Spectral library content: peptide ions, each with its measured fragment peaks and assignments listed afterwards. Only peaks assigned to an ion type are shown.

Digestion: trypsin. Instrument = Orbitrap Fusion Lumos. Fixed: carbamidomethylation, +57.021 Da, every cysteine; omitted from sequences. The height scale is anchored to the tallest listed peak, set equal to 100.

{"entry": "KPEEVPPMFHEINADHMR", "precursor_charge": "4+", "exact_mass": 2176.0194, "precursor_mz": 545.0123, "data": [[175.119,5,"y1"],[199.108,5,"internal-PE-CO"],[226.155,4,"b2"],[227.103,6,"internal-PE"],[259.093,3,"internal-EE"],[267.108,5,"internal-HE"],[285.136,6,"internal-FH"],[306.159,5,"y2"],[356.147,12,"internal-PEE"],[414.180,5,"internal-FHE"],[443.219,30,"y3"],[455.215,8,"internal-PEEV"],[473.221,3,"internal-PPMF"],[484.237,12,"b4"],[555.314,5,"a5"],[558.247,6,"y4"],[565.296,4,"b5-H2O"],[566.284,5,"b5-NH3"],[583.309,45,"b5"],[610.282,3,"internal-PPMFH"],[629.287,7,"y5"],[642.273,3,"internal-PMFHE"],[739.325,3,"internal-PPMFHE"],[743.327,19,"y6"],[788.857,4,"y13-H2O^2"],[856.410,24,"y7"],[908.455,9,"b8"],[967.444,4,"y8-H2O"],[968.435,4,"y8-NH3"],[985.450,27,"y8"],[1122.508,50,"y9"],[1269.572,24,"y10"],[1321.626,7,"b11"],[1400.607,12,"y11"],[1479.649,7,"y12-H2O"],[1497.672,47,"y12"],[1594.725,100,"y13"],[2048.922,11,"y17"]]}
Reliability: secure

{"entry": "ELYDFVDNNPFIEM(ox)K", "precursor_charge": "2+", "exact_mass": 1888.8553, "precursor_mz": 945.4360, "data": [[215.139,100,"a2"],[225.123,12,"b2-H2O"],[230.150,12,"y2-CH4SO"],[243.134,42,"b2"],[294.149,33,"y2"],[358.214,12,"internal-PFI"],[362.172,10,"internal-DFV"],[388.187,18,"b3-H2O"],[405.182,40,"y3-H2O"],[423.191,22,"y3"],[426.165,17,"internal-YDF"],[472.276,21,"y4-CH4SO"],[487.256,25,"internal-PFIE"],[503.215,39,"b4-H2O"],[521.222,12,"b4"],[716.399,77,"y6-CH4SO"],[780.398,69,"y6"],[830.439,10,"y7-CH4SO"],[894.441,10,"y7"],[1008.484,10,"y8"],[1059.512,45,"y9-CH4SO"],[1123.520,27,"y9"],[1158.586,24,"y10-CH4SO"]]}
Reliability: secure

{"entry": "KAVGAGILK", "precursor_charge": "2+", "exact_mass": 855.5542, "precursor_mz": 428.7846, "data": [[101.107,7,"a1"],[129.102,100,"y1-H2O"],[130.086,24,"y1-NH3"],[147.113,44,"y1"],[183.113,11,"b2-NH3"],[200.139,7,"b2"],[260.197,33,"y2"],[281.198,5,"b3-H2O"],[285.156,8,"internal-VGAG"],[299.172,16,"internal-AVGA"],[410.240,35,"b5-NH3"],[467.262,9,"b6-NH3"],[484.288,15,"b6"],[501.341,6,"y5"],[558.362,46,"y6"],[569.377,11,"a7"],[597.371,28,"b7"],[657.430,56,"y7"],[710.455,7,"b8"],[728.467,73,"y8"]]}
Reliability: secure

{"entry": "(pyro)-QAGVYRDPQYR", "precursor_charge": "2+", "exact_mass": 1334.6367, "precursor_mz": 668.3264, "data": [[129.066,2,"internal-AG"],[136.076,4,"imm Y"],[158.093,1,"y1-NH3"],[175.119,6,"y1"],[226.119,3,"internal-PQ"],[240.098,3,"b3"],[311.172,8,"a4"],[321.157,2,"b4-H2O"],[338.183,1,"y2"],[339.167,5,"b4"],[546.269,3,"y4-NH3"],[563.294,57,"y4"],[658.332,4,"b6"],[678.321,3,"y5"],[773.358,49,"b7"],[817.394,5,"y6-NH3"],[970.469,4,"a9"],[980.458,9,"b9-H2O"],[998.468,7,"b9"],[1079.531,2,"y8-NH3"],[1133.534,7,"a10"],[1161.535,3,"b10"],[1335.647,100,"p"]]}
Reliability: secure

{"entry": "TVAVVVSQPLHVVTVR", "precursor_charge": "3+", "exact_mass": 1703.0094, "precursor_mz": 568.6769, "data": [[143.118,4,"internal-VA-CO"],[171.113,8,"internal-VA"],[171.149,6,"internal-VV-CO"],[173.128,33,"a2"],[175.119,3,"y1"],[187.108,1,"internal-VS"],[199.144,7,"internal-VV"],[201.123,20,"b2"],[216.098,3,"internal-SQ"],[270.181,11,"internal-VAV"],[272.161,15,"b3"],[286.176,1,"internal-VVS"],[297.156,2,"internal-VSQ-H2O"],[315.167,1,"internal-VSQ"],[343.234,3,"a4"],[348.203,1,"internal-PLH"],[353.218,1,"b4-H2O"],[369.249,2,"internal-VAVV"],[371.229,5,"b4"],[375.235,3,"y3"],[447.270,1,"internal-PLHV"],[452.286,1,"b5-H2O"],[474.303,6,"y4"],[515.811,4,"y9-H2O^2"],[516.306,7,"y9-NH3^2"],[573.371,8,"y5"],[710.429,20,"y6"],[823.512,7,"y7"],[903.540,2,"y8-NH3"],[920.565,100,"y8"],[1031.601,2,"y9-NH3"],[1048.622,9,"y9"],[1118.635,4,"y10-NH3"],[1135.660,53,"y10"],[1234.723,28,"y11"],[1333.796,19,"y12"],[1432.860,3,"y13"],[1503.896,6,"y14"]]}
Reliability: secure